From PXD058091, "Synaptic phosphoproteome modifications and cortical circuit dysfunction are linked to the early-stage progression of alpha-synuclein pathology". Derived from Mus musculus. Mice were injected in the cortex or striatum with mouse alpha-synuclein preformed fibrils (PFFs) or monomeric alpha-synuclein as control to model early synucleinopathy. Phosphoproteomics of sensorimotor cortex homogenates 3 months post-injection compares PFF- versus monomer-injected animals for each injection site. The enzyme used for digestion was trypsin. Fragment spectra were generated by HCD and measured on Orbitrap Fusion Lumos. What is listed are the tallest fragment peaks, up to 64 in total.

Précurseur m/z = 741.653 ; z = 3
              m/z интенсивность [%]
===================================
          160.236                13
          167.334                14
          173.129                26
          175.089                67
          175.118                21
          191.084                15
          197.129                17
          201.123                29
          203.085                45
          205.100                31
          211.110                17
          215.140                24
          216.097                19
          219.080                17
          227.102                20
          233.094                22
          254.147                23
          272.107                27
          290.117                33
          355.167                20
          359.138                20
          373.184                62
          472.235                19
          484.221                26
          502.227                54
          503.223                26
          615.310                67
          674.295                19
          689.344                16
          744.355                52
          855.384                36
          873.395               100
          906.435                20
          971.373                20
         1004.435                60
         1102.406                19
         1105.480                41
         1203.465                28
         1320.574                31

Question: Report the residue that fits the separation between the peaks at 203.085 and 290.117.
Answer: The gap comes to 87.032. The residue that fits is serine (S), residue mass 87.032.

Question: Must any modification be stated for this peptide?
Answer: Yes, modified as follows: phosphorylation on S18.

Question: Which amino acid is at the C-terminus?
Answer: Arginine [R].

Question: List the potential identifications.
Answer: AMSMASILTNTMEELEES[+79.9663]R [99%]

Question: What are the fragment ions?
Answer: 173.129 int SI-28 | 175.089 a2 | 175.118 y1 | 191.084 int MS-28 | 197.129 int LT-18 | 201.123 int SI | 203.085 b2 | 205.100 int TM-28 | 215.140 int LT | 216.097 int TN | 219.080 int MS | 233.094 int TM | 272.107 b3-18 | 290.117 b3 | 373.184 y3-98 | 502.227 y4-98 | 615.310 y5-98 | 674.295 b7-18 | 744.355 y6-98 | 873.395 y7-98 | 906.435 b9 | 971.373 y7 | 1004.435 y8-98 | 1102.406 y8 | 1105.480 y9-98 | 1203.465 y9 | 1320.574 y11-98